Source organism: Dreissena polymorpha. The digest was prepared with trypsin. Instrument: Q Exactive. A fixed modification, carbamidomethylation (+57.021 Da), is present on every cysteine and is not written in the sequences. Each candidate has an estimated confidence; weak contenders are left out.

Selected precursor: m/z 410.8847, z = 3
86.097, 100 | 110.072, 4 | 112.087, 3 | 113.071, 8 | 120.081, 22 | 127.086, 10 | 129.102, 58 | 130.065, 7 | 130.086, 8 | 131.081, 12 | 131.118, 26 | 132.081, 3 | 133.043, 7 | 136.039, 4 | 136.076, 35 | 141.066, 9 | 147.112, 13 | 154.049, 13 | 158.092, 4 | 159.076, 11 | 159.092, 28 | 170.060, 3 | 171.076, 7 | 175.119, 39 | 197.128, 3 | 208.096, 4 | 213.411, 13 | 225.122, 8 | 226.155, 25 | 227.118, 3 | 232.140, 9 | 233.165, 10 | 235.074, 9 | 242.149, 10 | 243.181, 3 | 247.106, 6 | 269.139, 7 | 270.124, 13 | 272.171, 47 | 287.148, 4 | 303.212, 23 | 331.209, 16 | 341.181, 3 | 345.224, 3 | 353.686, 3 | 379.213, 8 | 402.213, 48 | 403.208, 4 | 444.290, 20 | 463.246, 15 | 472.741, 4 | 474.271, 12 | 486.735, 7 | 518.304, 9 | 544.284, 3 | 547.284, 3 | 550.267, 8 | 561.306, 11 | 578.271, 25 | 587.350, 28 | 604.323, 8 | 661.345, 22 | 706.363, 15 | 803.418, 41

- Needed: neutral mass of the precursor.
  First m/z − 1.00728, then × 3: 1229.632 Da.

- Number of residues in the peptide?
  9 residues in total.

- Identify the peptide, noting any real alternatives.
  {"LQWPKDCKR": "very strong"}

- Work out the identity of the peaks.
  86.097 = L/I immonium, 112.087 = R-17 immonium, 133.043 = C(cam) immonium, 158.092 = y1-17, 159.092 = W immonium, 175.119 = y1, 225.122 = b2-17, 242.149 = b2, 303.212 = y2, 341.181 = int(PKD), 353.686 = y5^2+, 402.213 = y6^2+, 463.246 = y3, 486.735 = y7-17^2+, 578.271 = y4, 706.363 = y5, 803.418 = y6

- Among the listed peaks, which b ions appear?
  b2.

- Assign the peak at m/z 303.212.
  The ion at m/z 303.212 is y2, corresponding to the last 2 residues (KR), charge 1+.